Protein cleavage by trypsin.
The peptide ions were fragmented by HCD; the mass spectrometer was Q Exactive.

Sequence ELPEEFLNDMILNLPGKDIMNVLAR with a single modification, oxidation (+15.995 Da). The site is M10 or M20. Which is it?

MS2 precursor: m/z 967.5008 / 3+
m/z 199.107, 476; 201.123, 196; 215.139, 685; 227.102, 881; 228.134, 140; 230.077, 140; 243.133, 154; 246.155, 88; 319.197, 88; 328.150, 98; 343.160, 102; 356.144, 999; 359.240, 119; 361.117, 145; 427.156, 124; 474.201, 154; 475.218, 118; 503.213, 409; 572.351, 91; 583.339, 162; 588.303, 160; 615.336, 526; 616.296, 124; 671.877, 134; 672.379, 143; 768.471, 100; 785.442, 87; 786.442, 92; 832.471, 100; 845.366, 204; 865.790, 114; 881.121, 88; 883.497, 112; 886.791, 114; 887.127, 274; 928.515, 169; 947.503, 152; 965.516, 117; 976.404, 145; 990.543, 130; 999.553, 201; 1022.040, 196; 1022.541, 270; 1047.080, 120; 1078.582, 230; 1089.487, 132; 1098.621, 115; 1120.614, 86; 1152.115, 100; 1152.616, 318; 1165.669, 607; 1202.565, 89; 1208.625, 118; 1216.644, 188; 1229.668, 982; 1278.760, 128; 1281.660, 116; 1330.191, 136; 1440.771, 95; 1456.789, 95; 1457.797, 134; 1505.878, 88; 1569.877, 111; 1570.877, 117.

The site that agrees with y11++ at 615.336, y8 at 947.503 and y11 at 1229.668 is M20 and not M10. M20 is the site: ELPEEFLNDMILNLPGKDIM[Oxidation]NVLAR.

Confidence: near certain
Fragment assignments: 215.139 -> a2; 243.133 -> b2; 246.155 -> y2; 343.160 -> internal-LND; 356.144 -> internal-PEE; 359.240 -> y3; 361.117 -> internal-NDM; 474.201 -> internal-LNDM; 503.213 -> internal-PEEF; 572.351 -> y5; 583.339 -> y11-CH4SO++; 615.336 -> y11++; 616.296 -> internal-PEEFL; 671.877 -> y12++; 672.379 -> y12++ M+1; 768.471 -> y7-CH4SO; 785.442 -> y14++; 832.471 -> y7; 883.497 -> y8-CH4SO; 886.791 -> y23+++; 887.127 -> y23+++ M+1; 947.503 -> y8; 1022.040 -> y18++; 1022.541 -> y18++ M+1; 1078.582 -> y19++; 1152.115 -> y20++; 1165.669 -> y11-CH4SO; 1216.644 -> y21++; 1229.668 -> y11; 1456.789 -> y13; 1457.797 -> y13 M+1; 1505.878 -> y14-CH4SO; 1569.877 -> y14; 1570.877 -> y14 M+1